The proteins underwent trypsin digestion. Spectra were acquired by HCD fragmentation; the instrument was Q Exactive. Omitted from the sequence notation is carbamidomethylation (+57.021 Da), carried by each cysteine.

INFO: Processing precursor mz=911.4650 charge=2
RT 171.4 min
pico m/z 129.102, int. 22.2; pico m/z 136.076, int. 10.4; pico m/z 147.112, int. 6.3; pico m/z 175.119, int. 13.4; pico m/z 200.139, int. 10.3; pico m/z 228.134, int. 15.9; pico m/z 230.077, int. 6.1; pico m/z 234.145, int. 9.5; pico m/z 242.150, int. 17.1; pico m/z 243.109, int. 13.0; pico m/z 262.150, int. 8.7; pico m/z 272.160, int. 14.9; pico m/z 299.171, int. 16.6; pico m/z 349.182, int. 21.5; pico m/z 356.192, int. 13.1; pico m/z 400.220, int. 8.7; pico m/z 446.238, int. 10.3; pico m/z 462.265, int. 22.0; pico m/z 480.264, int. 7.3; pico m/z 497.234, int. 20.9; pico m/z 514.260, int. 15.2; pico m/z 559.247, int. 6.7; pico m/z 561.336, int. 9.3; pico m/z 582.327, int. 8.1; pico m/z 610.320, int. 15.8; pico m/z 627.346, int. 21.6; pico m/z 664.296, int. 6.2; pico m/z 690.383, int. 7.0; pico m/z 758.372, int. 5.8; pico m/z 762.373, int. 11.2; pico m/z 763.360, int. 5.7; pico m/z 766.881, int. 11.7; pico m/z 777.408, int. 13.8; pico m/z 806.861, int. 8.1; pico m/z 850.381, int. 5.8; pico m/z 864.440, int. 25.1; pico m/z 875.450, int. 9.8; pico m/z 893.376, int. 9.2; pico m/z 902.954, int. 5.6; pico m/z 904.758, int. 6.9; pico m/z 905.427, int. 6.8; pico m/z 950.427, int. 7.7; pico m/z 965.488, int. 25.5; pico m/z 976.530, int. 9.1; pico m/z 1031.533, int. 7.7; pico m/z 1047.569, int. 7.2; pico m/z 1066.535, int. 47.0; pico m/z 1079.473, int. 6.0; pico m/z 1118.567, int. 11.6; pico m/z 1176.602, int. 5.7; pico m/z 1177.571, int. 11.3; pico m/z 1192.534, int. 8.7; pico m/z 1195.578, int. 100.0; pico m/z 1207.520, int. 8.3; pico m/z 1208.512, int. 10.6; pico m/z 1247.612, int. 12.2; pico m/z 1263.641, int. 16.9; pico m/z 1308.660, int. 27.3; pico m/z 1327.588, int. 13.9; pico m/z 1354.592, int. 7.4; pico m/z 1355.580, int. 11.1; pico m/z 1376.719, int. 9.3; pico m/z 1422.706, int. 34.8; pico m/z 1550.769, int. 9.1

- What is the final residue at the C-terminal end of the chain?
  R (arginine).

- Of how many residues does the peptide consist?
  17 amino acid residues.

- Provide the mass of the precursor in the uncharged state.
  Multiplying (m/z − 1.00728) by 2 gives a neutral mass of 1820.915 Da.

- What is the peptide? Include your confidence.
  SAIQNIETTSSEVLSSR 99%

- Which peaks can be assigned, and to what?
  y1 (175.12), y2 (262.15), y3 (349.18), y4 (462.27), y5 (561.34), y6 (690.38), y7 (777.41), y8 (864.44), y9 (965.49), y10 (1066.54), y11 (1195.58), y12 (1308.66), y13 (1422.71), y14 (1550.77), b3 (272.16), b4 (400.22), b5 (514.26), b6 (627.35), y11-H2O (1177.57), y14-H2O(2+) (766.88), b5-NH3 (497.23), b6-NH3 (610.32), prec-NH3(2+) (902.95), internal NI-CO (200.14), internal NI (228.13), internal IQ (242.15), internal QN (243.11), internal IQN (356.19)